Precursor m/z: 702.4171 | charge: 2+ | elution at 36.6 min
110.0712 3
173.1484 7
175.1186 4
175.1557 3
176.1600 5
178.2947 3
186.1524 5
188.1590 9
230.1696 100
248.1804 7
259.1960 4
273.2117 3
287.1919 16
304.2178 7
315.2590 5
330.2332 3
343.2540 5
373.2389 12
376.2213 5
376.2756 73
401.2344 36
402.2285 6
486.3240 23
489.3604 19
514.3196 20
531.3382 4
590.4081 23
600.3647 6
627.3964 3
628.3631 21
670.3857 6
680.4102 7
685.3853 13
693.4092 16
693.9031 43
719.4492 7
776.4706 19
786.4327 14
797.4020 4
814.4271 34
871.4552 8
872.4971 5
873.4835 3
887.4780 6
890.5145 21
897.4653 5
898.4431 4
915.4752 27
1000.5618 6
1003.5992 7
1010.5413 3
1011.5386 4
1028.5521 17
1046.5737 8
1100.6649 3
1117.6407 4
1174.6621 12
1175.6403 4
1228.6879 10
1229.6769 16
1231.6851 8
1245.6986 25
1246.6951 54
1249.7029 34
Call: [+229.1629]-GNLNGETIK[+229.1629]
Confidence in the match: 99%
Modified residues: a TMT 6/10/11-plex tag on the N-terminus and a TMT 6/10/11-plex tag on K9; Theoretical neutral mass: 1402.8186 Da; Share of listed intensity explained: 69%; Backbone bonds with an ion: 8 of 8; Precursor neutral mass: 1402.820 Da; Order not shown by the fragments: none
Peak labels:
- cleaved tag, 230.1696
- y1, 376.2756
- precursor-NH3++, 693.9031
- b2, 401.2344
- b6, 814.4271
- b7, 915.4752
- a3, 486.3240
- y3, 590.4081
- y6, 890.5145
- b4, 628.3631
- b3, 514.3196
- y5, 776.4706
- y2, 489.3604
- b8, 1028.5521
- b1, 287.1919
- precursor-H2O++, 693.4092
- a6, 786.4327
- b5, 685.3853
- a2, 373.2389
- y4, 719.4492
- y7, 1003.5992
- a8, 1000.5618
- a7, 887.4780
- a4, 600.3647
- y6-H2O, 872.4971
- b7-H2O, 897.4653
- b7-NH3, 898.4431
- y8, 1117.6407
- b8-NH3, 1011.5386
- a1, 259.1960
- b6-NH3, 797.4020
- b8-H2O, 1010.5413
- y6-NH3, 873.4835

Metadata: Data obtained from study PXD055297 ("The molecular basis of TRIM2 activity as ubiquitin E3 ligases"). Species in the dataset: Homo sapiens and Mus musculus. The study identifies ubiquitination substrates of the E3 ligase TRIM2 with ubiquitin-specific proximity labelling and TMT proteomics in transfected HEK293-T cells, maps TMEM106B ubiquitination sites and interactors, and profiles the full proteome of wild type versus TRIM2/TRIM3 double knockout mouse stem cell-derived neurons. The sample: method: TMT isobaric labelling, high pH reversed-phase fractionation, nanoLC-MS/MS DDA; fraction: fraction 11. Proteins were subjected to digestion with trypsin. Fragmentation type: HCD.